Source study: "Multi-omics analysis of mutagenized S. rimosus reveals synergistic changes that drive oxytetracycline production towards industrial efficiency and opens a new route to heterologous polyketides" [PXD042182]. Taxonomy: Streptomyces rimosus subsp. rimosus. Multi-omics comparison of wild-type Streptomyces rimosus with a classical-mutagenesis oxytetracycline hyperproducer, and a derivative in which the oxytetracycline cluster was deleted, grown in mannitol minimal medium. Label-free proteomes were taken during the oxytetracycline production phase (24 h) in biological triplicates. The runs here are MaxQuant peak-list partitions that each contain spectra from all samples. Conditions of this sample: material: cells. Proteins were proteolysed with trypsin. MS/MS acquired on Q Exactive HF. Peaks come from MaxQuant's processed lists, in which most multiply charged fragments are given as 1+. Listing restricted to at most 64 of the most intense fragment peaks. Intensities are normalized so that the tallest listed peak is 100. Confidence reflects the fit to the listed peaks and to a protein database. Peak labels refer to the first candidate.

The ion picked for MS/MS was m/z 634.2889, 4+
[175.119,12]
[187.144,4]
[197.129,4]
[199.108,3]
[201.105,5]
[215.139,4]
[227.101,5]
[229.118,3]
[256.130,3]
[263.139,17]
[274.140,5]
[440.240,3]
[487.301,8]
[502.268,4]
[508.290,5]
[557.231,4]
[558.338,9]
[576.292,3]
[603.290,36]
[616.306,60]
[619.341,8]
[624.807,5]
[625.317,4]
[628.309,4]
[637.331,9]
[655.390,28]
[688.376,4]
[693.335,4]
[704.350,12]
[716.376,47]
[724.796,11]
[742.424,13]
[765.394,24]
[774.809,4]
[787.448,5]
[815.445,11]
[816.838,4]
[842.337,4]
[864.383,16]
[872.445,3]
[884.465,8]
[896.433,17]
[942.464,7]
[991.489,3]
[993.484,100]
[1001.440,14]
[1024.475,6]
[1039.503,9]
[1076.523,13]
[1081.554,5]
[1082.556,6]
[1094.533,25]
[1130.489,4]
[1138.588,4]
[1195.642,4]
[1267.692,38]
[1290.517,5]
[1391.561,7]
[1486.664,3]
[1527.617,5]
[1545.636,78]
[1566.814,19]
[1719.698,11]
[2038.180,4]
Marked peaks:
175.119,y1
256.130,int. PGT
274.140,int. VSS
557.231,y10-NH3(2+)
576.292,y5
603.290,b5
688.376,a6
704.350,y7
716.376,b6
724.796,y13(2+)
787.448,a7
815.445,b7
816.838,y15(2+)
864.383,y8
884.465,b8-H2O
1001.440,y9
1130.489,y10
1290.517,y11
1391.561,y12
1527.617,y14-H2O
1545.636,y14
1719.698,y16
First choice: SRPFDLVSSPGTC(cam)EHC(cam)AGGC(cam)AIR
Confidence: very strong
Close rivals: none in contention
Mods: carbamidomethylation on C13, carbamidomethylation on C16 and carbamidomethylation on C20; Cleavages seen: 14 of 22; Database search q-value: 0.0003; From protein: NADH-quinone oxidoreductase (nqo5, A0ABY3Z3B9); Protein positions: 233-255; Species: Streptomyces rimosus; Residues whose order the peaks leave open: S1-D5, A17-G18, G19-I22